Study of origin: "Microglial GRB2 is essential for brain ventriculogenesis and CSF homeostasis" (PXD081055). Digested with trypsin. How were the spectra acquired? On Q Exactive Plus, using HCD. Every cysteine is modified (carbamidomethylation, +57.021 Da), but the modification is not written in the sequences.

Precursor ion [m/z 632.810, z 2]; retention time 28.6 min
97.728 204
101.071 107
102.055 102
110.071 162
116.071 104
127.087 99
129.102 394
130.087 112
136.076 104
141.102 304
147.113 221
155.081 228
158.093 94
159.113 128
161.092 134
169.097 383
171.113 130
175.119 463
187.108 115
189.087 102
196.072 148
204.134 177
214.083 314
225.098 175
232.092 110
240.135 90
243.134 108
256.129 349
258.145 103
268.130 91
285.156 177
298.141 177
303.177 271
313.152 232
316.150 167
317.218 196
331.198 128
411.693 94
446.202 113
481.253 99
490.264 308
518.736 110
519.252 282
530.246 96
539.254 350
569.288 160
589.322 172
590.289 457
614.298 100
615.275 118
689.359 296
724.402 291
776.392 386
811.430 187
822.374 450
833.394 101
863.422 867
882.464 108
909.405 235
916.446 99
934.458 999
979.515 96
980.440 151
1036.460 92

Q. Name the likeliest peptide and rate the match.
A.
1) GSSVASSVASEQR - 0.99

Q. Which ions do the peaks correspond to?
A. y1+ 175.119; y2+ 303.177; y4+ 519.252; y5+ 590.289; y6+ 689.359; y7+ 776.392; y8+ 863.422; y9+ 934.458; b3+ 232.092; b10+ 833.394; y1-NH3+ 158.093; y9-H2O+ 916.446; b3-H2O+ 214.083; b4-H2O+ 313.152; SVA-H2O internal 240.135; SVA internal 258.145; imm Q 101.071; imm E 102.055

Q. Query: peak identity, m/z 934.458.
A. The peak at m/z 934.458 comes from y9+, that is, the last 9 residues (ASSVASEQR), charge 1+.

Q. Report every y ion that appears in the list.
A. y1, y2, y4, y5, y6, y7, y8 and y9.

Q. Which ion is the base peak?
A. At m/z 934.458: y9+, corresponding to the last 9 residues (ASSVASEQR), charge 1+.

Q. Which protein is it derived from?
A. MKIAA0297 protein (Tecpr2, Q6ZQE1), residues 403 to 415.